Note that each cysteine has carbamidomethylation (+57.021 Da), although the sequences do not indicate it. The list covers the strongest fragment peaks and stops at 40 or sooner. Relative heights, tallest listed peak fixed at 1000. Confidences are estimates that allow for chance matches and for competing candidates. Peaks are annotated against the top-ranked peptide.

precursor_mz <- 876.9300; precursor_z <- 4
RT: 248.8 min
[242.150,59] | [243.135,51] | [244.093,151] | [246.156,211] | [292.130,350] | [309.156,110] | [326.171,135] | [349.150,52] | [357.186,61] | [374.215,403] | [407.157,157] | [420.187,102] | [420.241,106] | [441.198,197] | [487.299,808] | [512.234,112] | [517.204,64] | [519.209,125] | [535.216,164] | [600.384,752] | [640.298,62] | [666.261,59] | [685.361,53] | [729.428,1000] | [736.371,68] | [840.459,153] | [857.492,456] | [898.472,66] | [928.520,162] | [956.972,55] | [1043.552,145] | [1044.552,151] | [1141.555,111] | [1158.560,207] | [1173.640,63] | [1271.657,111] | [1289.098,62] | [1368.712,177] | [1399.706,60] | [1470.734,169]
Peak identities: int LQ (242.150), int EI (243.135), int QD (244.093), y2 (246.156), b3 (292.130), int PLD (326.171), int GYQ (349.150), y3-NH3 (357.186), y3 (374.215), int YQD (407.157), b4 (420.187), y7-H2O^2+ (420.241), int PLDD (441.198), y4 (487.299), int PLDDA (512.234), b5-H2O (517.204), int PEYE (519.209), b5 (535.216), y5 (600.384), int PLDDAQ (640.298), b6 (666.261), y6 (729.428), y7-NH3 (840.459), y7 (857.492), y8 (928.520), y9 (1043.552), y9 isotope (1044.552), y10-NH3 (1141.555), y11 (1271.657), y12 (1368.712)
Best hit: AGYQDMPEYENFKHLLQAPLDDAQEILQAR selected as M+1
Certainty: 80%
Also possible: other, probability 20%
Measured neutral mass: 3503.691 Da (M+1 peak)

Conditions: Organism(s): Homo sapiens. Experimental condition: material: colon mucosa biopsy (sigmoid); clinical group: ulcerative colitis (non-inflamed tissue); method: nanoLC C18, Q Exactive Plus, positive DDA, label-free. The digest was prepared with trypsin. The data were collected using HCD fragmentation.